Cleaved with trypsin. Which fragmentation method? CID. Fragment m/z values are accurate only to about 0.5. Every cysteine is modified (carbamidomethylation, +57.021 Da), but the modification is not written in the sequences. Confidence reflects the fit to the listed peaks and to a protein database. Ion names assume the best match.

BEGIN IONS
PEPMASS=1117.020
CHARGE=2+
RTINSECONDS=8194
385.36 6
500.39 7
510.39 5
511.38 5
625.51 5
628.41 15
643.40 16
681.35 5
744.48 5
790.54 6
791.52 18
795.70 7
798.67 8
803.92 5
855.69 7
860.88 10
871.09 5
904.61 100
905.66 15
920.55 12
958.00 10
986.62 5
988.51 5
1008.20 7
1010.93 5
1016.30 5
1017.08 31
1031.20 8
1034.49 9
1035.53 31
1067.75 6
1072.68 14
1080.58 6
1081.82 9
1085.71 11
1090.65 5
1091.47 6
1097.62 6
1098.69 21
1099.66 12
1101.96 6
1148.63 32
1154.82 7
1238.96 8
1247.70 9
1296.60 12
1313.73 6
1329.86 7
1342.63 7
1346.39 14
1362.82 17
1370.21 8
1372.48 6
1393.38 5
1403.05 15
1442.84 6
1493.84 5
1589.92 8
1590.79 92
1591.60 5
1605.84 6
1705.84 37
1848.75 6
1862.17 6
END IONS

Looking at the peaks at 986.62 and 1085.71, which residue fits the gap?
Difference 99.09, in line with valine (V) (residue mass 99.07).

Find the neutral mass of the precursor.
2232.025 Da, calculated as (m/z − 1.00728) × 2.

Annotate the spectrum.
y(3) +SLR(+10.01) (385.36) | y(6) +GAD (628.41) | y(7) +Y (791.52) | y(8) +E (920.55) | y(9) +D (1035.53) | y(10) +I (1148.63) | y(11) +V (1247.70) | y(12) +D (1362.82) | y(13) +M (1493.84) | y(14) +P (1590.79) | y(15) +D (1705.84) | y(18)²⁺ +NGV (988.51) | y(19)²⁺ +G (1017.08) | b(7) (643.40) | b(10) +PMD (986.62) | b(11) +V (1085.71) | b(13) +ID (1313.73) | b(14) +E (1442.84) | b(15) +Y (1605.84) | b(18) +GAD (1848.75) | b(6)-H2O (510.39) | b(7)-H2O (625.51) | b(13)-NH3 (1296.60) | y(14)+i (1591.60)

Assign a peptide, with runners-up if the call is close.
SLGNGVDPMDVIDEYGADSLR(+10.01) - 99%

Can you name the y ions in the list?
y3, y6, y7, y8, y9, y10, y11, y12, y13, y14, y15, y18 and y19.

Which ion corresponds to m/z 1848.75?
Peak m/z 1848.75 -> b(18): the first 18 residues (SLGNGVDPMDVIDEYGAD), charge 1+.

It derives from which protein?
Valine--tRNA ligase (valS, A6QHJ8), residues 524 to 544.